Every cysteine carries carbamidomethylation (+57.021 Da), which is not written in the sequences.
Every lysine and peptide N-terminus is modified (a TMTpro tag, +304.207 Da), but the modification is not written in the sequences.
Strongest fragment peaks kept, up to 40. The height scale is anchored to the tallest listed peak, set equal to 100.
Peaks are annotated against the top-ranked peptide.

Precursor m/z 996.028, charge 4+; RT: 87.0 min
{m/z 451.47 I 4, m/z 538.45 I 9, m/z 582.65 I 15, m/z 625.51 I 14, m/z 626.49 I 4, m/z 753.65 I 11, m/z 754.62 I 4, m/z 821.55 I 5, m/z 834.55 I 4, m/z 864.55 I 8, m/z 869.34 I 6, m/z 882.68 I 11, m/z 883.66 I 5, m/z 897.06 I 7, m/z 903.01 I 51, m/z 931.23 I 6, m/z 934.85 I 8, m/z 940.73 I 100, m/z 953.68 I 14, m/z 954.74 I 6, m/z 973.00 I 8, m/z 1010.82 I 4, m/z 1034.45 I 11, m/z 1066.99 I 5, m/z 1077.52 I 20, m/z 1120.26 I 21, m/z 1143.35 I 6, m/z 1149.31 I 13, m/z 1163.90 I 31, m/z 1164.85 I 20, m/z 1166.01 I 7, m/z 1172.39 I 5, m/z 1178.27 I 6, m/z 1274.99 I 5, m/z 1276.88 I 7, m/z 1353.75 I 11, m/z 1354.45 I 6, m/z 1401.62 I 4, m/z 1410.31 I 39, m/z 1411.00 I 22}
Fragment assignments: y1 451.47, y2 538.45, y3 625.51, y4 753.65, y5 882.68, y6 953.68, y8 1163.90, y8(2+) 582.65, y9 1276.88, y19(3+) 931.23, b5 834.55, b11(2+) 869.34, b21(3+) 973.00, y3 M+1 626.49, y4 M+1 754.62, y5 M+1 883.66, y6 M+1 954.74, y8 M+1 1164.85
Peptide: LSDVDANTAIKHEEQSNEDIPIAEQSSK
Estimated probability: 0.99
Alternatives: none found
Modified residues: only the fixed ones; Calculated monoisotopic mass: 3980.0796 Da; Intensity explained: 33%; From protein: TP53-binding protein 1 (TP53BP1, Q12888); Organism: Homo sapiens; Precursor neutral mass: 3980.083 Da; Residues whose order the peaks leave open: L1-D5, A6-A9, I10-K11, H12-D19

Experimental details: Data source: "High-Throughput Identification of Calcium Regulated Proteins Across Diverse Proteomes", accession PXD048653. Taxonomy: Homo sapiens. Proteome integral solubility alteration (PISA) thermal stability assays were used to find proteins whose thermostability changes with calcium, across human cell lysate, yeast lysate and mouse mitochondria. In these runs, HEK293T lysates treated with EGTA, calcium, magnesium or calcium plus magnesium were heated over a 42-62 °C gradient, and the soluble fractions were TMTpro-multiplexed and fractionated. HEK293T lysate mixed with EGTA, CaCl2, MgCl2 or both, heated 42-62 °C, soluble fraction collected; reduced, alkylated, SP3 cleanup, LysC/trypsin digestion, TMTpro labelling, fractionation; Orbitrap Eclipse LC-MS/MS. Digestion enzyme: trypsin. The fragmentation method was CID, and the measurements were made on Orbitrap Eclipse. Fragment masses are of low resolution, good to about 0.5 m/z.